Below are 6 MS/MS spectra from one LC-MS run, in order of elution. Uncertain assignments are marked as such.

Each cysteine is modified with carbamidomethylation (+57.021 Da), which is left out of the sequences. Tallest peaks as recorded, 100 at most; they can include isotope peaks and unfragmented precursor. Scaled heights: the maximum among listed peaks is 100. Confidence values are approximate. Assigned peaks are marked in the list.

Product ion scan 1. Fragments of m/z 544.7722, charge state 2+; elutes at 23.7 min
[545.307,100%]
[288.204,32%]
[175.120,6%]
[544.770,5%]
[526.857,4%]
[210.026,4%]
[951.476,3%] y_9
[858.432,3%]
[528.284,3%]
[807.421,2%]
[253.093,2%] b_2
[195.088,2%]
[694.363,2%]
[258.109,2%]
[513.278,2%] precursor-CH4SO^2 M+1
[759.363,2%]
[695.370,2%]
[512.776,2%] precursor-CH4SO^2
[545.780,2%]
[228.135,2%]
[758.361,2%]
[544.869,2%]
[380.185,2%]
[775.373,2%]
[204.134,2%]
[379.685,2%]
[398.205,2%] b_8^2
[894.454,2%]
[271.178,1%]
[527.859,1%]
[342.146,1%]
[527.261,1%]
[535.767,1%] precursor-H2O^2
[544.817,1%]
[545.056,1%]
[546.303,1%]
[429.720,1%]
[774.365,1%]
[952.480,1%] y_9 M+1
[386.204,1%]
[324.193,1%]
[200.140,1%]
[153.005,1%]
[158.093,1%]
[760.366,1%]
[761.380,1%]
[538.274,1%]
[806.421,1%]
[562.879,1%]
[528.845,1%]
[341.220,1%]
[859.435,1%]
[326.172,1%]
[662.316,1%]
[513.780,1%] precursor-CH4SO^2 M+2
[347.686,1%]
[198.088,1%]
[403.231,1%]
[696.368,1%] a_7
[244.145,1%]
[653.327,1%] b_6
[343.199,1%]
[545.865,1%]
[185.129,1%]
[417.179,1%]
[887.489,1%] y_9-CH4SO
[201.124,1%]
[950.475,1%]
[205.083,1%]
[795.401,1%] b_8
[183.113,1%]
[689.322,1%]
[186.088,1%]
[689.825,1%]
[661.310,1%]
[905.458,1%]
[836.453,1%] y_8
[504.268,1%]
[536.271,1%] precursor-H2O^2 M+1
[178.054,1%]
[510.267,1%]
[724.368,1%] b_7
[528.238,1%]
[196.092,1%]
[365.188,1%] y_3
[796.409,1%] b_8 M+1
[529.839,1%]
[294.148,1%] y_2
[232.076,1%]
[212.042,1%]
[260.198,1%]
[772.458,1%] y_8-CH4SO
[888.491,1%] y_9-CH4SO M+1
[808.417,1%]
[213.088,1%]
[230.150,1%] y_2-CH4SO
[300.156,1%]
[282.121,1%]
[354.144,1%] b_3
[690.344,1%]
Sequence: HDTVSLAAM[Oxidation]K
Confidence: low, 60%
Runners-up: something else (low, 40%)

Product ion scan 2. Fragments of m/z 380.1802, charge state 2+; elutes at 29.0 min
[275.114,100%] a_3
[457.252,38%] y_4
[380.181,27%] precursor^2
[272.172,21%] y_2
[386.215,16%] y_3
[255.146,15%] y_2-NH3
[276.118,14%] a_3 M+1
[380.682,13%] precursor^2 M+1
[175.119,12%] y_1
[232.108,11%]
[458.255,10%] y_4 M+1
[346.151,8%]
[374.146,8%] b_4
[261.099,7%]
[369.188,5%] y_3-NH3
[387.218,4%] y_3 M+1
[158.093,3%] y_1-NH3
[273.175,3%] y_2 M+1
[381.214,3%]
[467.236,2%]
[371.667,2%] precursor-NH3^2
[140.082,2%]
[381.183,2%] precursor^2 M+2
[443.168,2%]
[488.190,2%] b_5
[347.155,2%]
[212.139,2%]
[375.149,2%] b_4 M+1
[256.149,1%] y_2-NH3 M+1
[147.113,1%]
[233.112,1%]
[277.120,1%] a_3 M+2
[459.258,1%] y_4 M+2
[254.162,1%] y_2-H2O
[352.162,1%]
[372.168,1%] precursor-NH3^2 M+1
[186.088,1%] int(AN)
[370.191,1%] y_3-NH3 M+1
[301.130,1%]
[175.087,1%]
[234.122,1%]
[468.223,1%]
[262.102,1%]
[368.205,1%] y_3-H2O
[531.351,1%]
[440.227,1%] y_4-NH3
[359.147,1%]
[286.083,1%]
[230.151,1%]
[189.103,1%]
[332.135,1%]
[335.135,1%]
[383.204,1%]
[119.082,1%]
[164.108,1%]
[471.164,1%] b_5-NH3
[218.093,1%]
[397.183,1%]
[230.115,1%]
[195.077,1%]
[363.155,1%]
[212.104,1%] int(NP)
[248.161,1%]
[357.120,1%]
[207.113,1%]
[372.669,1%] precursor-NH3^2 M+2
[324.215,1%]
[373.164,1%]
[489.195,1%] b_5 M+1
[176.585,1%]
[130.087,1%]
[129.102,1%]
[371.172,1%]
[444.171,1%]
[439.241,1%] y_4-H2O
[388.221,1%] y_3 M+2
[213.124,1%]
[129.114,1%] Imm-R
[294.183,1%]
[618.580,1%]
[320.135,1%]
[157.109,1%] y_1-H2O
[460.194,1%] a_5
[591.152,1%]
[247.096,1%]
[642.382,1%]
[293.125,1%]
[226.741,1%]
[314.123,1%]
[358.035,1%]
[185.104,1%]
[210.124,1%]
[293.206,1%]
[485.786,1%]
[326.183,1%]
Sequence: CAAANPR
Confidence: low, 45%
Runners-up: something else (low, 55%)

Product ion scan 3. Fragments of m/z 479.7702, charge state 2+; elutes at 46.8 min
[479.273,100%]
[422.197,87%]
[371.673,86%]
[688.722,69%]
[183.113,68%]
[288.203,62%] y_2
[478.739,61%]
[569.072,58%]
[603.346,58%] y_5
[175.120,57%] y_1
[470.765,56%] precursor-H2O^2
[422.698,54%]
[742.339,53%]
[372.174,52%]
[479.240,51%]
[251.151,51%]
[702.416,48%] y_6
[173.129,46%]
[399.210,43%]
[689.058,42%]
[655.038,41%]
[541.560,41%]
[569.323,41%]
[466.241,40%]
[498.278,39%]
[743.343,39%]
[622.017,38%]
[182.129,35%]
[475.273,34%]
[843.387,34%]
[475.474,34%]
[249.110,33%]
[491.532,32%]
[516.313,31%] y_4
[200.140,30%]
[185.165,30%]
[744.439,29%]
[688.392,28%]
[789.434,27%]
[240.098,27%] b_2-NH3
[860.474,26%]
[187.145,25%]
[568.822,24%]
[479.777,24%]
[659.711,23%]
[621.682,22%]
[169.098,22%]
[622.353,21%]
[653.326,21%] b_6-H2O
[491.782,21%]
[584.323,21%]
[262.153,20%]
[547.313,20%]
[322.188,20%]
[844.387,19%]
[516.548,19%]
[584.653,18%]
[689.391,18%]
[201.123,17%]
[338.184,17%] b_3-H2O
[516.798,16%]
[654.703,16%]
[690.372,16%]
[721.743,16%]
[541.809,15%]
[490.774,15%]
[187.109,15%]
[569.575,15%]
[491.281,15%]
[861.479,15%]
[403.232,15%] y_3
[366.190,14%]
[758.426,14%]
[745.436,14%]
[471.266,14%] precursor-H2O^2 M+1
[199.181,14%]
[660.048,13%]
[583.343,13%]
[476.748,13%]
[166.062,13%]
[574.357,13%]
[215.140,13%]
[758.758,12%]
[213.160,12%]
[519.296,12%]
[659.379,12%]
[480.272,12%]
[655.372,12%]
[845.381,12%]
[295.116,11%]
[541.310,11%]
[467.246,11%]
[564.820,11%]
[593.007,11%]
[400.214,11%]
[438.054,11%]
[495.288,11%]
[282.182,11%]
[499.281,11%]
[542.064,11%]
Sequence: QQVSLDLR
Confidence: high, 98%
Runners-up: none in contention
Modifications: none

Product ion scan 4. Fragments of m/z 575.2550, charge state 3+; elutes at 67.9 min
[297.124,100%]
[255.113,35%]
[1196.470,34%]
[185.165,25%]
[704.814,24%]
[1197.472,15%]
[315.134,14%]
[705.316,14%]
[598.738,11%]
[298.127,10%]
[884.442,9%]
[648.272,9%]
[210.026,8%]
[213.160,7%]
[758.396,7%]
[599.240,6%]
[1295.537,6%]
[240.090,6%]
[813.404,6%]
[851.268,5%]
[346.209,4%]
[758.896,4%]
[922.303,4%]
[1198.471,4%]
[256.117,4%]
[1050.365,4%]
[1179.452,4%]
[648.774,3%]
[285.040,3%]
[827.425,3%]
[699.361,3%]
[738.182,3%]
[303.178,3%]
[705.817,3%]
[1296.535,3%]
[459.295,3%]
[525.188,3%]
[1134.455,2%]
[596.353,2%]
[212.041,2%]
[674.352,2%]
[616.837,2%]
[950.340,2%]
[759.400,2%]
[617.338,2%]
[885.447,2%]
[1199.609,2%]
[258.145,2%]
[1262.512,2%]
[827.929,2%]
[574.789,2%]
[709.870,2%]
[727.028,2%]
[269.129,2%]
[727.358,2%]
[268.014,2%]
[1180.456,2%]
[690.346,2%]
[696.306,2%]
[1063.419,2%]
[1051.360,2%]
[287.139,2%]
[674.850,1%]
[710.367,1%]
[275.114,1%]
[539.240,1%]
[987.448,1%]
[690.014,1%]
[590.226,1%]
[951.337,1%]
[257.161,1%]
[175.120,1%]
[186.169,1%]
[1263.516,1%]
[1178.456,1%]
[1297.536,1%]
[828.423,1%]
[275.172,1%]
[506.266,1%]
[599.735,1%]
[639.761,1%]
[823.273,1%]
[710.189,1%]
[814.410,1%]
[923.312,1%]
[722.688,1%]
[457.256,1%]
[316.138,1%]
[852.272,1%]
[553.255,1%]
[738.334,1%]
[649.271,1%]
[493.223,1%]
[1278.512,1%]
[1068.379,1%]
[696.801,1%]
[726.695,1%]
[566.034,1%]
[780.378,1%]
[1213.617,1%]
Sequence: unknown

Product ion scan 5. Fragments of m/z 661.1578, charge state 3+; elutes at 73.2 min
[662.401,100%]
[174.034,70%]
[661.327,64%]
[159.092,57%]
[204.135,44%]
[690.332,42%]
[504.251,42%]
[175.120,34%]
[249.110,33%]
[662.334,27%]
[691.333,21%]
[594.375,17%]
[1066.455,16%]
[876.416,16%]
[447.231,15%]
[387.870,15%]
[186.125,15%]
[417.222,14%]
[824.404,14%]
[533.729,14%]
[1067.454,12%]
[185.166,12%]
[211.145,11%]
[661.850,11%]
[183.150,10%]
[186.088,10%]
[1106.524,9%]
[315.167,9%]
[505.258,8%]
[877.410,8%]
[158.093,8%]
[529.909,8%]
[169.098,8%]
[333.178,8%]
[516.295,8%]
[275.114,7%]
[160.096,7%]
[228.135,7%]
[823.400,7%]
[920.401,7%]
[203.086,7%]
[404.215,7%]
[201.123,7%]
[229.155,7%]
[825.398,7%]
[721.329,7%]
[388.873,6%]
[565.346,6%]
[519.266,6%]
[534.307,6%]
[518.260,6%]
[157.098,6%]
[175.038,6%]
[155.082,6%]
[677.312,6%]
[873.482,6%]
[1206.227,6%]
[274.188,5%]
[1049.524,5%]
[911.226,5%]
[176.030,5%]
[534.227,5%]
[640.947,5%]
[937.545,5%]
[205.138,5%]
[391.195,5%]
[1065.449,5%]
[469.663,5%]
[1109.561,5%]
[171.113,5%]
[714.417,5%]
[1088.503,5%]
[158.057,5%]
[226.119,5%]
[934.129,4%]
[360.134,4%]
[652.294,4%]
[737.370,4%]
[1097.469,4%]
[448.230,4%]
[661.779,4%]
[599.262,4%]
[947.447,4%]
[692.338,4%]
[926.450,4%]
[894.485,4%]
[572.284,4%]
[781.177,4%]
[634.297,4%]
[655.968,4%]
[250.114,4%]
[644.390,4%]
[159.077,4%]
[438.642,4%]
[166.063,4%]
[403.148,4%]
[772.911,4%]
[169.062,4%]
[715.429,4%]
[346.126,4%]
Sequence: no reliable match

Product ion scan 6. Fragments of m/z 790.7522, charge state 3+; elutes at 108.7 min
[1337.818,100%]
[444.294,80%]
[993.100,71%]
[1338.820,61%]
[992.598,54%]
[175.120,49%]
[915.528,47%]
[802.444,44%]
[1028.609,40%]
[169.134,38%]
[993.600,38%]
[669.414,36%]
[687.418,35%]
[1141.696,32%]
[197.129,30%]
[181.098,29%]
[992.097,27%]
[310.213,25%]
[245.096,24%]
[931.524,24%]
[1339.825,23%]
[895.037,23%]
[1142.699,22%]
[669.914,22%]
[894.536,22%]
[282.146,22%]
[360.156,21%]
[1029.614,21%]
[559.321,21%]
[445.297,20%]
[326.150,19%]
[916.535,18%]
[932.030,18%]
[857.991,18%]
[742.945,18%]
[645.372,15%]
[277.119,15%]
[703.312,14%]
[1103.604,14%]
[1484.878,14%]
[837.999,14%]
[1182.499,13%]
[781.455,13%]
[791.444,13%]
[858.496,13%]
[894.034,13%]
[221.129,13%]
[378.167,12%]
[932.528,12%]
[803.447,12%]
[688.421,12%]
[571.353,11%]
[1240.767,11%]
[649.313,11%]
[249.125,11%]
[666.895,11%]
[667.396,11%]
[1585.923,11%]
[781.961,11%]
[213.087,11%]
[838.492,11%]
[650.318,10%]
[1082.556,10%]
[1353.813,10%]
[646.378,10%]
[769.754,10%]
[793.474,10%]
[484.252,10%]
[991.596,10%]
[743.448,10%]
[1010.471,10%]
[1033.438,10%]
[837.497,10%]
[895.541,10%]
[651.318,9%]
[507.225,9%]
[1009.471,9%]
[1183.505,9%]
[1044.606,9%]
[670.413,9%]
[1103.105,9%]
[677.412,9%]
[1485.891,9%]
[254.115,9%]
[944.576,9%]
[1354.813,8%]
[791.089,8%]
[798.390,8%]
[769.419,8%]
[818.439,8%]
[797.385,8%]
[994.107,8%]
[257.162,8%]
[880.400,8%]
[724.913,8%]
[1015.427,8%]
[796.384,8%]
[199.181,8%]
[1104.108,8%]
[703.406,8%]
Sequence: unidentified

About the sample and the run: Species of origin: Chlamydomonas reinhardtii. The study examines how the LHC-like protein LHL4, induced by UV-B and blue light photoreceptor signalling in Chlamydomonas reinhardtii, protects photosystem II under light stress. Crosslinking mass spectrometry was applied to LHL4-containing blue native gel bands from thylakoids to map its interaction with monomeric photosystem II core complexes. Mildly lysed cells crosslinked with DMTMM, thylakoids purified and separated by BN-PAGE; LHL4 bands excised, re-crosslinked, in-gel digested; 180 min LC gradient, Orbitrap Exploris 480, stepped HCD, charge 3-8. Proteins were cut into peptides with trypsin. The instrument was Orbitrap Exploris 480.